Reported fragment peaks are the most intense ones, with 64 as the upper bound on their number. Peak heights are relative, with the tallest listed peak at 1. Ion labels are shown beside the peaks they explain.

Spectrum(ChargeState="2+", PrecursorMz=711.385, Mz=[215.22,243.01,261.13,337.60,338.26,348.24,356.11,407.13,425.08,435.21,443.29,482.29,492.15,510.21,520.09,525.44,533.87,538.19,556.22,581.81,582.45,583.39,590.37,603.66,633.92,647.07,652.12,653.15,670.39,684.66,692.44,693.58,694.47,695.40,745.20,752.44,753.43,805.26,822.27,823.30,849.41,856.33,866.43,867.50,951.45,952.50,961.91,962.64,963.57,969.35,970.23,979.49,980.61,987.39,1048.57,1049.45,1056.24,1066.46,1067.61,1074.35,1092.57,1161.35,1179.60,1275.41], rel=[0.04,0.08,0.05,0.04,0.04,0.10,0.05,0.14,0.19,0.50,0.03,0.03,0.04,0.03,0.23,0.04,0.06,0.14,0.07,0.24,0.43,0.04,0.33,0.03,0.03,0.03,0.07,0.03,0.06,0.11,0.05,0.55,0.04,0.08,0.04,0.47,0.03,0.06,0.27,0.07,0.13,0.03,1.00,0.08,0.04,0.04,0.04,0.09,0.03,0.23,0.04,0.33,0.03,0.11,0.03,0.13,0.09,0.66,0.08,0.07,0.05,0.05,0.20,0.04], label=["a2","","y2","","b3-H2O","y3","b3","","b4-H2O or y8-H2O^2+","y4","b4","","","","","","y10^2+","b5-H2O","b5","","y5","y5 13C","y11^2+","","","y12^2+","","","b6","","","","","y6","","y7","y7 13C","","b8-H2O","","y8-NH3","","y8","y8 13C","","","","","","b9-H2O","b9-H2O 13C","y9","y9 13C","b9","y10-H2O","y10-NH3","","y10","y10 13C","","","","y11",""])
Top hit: ELLSLNGLFSSNK
Probability correct: 0.99
Mods: none | Elemental formula: C63H104N16O21 | Monoisotopic mass: 1420.7562 Da | Matched intensity: 71% | Bonds covered: 11 of 12 | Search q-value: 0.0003 | Precursor neutral mass: 1420.755 Da | Residues whose order the peaks leave open: N12-K13

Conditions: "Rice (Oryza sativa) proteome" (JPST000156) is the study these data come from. The sample was taken from Oryza sativa. Sample conditions: material: undifferentiated cultured cells; extract: tryptic digest. The proteins had been digested by trypsin. Instrument for these spectra: LTQ Orbitrap. Fragment tolerance: 0.5 m/z.